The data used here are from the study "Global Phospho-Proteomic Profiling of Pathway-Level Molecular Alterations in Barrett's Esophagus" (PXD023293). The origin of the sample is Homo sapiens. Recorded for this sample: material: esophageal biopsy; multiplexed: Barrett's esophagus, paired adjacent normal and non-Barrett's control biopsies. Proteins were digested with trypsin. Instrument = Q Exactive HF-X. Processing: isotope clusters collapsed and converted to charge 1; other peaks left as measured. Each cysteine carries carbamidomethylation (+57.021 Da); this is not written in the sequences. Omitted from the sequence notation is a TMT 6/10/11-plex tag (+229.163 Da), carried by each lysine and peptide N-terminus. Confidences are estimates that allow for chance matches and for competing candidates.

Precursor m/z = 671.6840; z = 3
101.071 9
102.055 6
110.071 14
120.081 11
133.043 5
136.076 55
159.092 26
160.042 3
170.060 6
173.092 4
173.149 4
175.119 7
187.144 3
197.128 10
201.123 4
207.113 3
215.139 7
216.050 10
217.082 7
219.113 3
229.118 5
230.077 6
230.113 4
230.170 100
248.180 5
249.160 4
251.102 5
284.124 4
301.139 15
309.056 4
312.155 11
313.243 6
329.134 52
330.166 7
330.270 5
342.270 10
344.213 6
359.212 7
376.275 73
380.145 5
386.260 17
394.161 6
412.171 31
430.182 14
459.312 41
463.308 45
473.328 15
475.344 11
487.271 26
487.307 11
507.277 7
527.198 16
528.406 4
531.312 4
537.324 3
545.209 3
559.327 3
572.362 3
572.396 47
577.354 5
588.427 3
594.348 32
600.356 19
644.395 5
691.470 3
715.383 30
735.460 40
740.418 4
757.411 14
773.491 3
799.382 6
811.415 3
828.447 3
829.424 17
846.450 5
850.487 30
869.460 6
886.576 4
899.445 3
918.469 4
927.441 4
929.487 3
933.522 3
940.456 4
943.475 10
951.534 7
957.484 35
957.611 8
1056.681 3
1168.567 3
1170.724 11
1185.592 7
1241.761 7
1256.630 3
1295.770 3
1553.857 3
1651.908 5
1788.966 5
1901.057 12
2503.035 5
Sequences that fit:
1. EQLDNQLDAYMSK (prob. 99%)
Modified residues: only the fixed ones
Formula: C81[13C]8H143N19[15N]2O29S
Bonds covered: 12 of 12
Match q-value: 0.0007
Order not fixed by the main ion series: none
Interpreted peaks: 230.170: tag ion | 376.275: y(1) | 136.076: immonium Y | 463.308: y(2) | 957.484: b(6) | 594.348: y(3) | 715.383: b(4) | 487.271: b(2) | 600.356: b(3) | 829.424: b(5) | 757.411: y(4) | 943.475: y(6) | 101.071: immonium Q | 359.212: b(1) | 1185.592: b(8) | 102.055: immonium E | 940.456: b(6)-NH3 | 828.447: y(5) | 1256.630: b(9) | 1168.567: b(8)-NH3 | 811.415: b(5)-H2O | 572.362: a(3) | 929.487: a(6)